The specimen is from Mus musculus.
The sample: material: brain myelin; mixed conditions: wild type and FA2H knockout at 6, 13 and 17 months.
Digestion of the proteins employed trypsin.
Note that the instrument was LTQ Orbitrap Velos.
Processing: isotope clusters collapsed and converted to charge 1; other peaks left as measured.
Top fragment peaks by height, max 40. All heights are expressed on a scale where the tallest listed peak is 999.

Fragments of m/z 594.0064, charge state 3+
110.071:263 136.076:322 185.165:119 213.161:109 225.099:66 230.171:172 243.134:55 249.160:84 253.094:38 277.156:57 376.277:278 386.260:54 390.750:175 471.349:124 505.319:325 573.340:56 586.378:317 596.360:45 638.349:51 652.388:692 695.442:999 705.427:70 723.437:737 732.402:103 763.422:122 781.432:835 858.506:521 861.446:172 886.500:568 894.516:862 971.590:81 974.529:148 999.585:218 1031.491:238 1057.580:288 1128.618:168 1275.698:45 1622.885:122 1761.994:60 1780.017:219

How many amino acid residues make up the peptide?
Residues: 10.

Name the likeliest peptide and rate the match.
LK[TMT6plex]DHYLEFEK[TMT6plex] (prob. 99%)

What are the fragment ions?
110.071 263 imm(H)
136.076 322 imm(Y)
185.165 119 ?
213.161 109 ?
225.099 66 internal-DH-CO
230.171 172 cleaved tag
243.134 55 internal-LE
249.160 84 internal-YL-CO
253.094 38 internal-DH
277.156 57 internal-YL
376.277 278 y1
386.260 54 ?
390.750 175 ?
471.349 124 b2
505.319 325 y2
573.340 56 ?
586.378 317 b3
596.360 45 ?
638.349 51 b8^2
652.388 692 y3
695.442 999 a4
705.427 70 b4-H2O
723.437 737 b4
732.402 103 ?
763.422 122 y4-H2O
781.432 835 y4
858.506 521 a5
861.446 172 ?
886.500 568 b5
894.516 862 y5
971.590 81 a6
974.529 148 ?
999.585 218 b6
1031.491 238 ?
1057.580 288 y6
1128.618 168 b7
1275.698 45 b8
1622.885 122 ?
1761.994 60 ?
1780.017 219 precursor

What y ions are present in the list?
y1, y2, y3, y4, y5 and y6.

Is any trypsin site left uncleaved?
Yes; the enzyme missed 1, after K2.